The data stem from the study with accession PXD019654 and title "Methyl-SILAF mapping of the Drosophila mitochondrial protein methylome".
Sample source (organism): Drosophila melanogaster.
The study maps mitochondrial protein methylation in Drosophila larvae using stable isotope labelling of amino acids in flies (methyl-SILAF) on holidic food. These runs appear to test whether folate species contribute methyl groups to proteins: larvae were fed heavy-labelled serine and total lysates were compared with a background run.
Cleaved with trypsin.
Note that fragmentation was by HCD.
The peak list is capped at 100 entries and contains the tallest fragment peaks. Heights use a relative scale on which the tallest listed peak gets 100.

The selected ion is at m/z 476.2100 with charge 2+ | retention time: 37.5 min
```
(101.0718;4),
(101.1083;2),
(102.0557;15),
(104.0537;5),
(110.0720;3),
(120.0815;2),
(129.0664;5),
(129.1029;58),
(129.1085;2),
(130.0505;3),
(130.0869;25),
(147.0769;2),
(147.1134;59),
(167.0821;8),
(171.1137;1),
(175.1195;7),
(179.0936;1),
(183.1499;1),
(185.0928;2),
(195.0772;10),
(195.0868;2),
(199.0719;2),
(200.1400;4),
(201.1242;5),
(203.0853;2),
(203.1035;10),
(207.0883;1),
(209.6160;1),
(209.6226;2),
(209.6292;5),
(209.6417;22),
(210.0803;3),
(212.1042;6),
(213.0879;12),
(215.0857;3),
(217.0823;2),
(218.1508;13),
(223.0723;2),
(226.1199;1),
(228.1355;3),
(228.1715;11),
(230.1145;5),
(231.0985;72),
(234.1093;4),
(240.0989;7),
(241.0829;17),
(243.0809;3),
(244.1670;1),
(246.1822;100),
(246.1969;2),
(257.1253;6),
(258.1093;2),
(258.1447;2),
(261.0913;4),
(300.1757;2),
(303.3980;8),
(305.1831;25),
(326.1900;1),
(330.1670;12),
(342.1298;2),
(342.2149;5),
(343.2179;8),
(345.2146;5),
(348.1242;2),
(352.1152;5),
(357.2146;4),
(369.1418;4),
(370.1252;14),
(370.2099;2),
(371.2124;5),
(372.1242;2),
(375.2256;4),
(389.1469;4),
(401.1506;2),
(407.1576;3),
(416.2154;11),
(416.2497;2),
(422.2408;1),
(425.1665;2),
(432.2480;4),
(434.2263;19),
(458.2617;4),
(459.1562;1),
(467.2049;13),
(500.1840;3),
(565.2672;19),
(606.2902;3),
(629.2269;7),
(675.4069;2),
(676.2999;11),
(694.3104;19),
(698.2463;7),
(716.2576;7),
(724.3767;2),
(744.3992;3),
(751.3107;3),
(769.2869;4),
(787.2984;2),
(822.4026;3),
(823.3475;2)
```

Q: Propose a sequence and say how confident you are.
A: QEEMESAK
Probability: 99%

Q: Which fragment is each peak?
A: a1 at 101.0718; imm. K at 101.1083; imm. E at 102.0557; imm. M at 104.0537; y1-H2O at 129.1029; y1-NH3 at 130.0869; y1 at 147.1134; y2-H2O at 200.1400; y2-NH3 at 201.1242; y2 at 218.1508; a2 at 230.1145; b2-H2O at 240.0989; b2-NH3 at 241.0829; b2 at 258.1093; y3 at 305.1831; internal MES at 348.1242; b3-H2O at 369.1418; b3-NH3 at 370.1252; y4-H2O at 416.2154; y4 at 434.2263; precursor-H2O++ at 467.2049; b4-H2O at 500.1840; y5 at 565.2672; b5-H2O at 629.2269; y6-H2O at 676.2999; y6 at 694.3104; b6-H2O at 716.2576; b7-H2O at 787.2984; y7 at 823.3475

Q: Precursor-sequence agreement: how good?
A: The calculated m/z is 476.2080, so the error is +4.1 ppm.

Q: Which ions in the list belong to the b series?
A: b2.

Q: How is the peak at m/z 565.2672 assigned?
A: mz=565.2672; ion=y5; description=the last 5 residues (MESAK), charge 1+

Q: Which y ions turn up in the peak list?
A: y1, y2, y3, y4, y5, y6 and y7.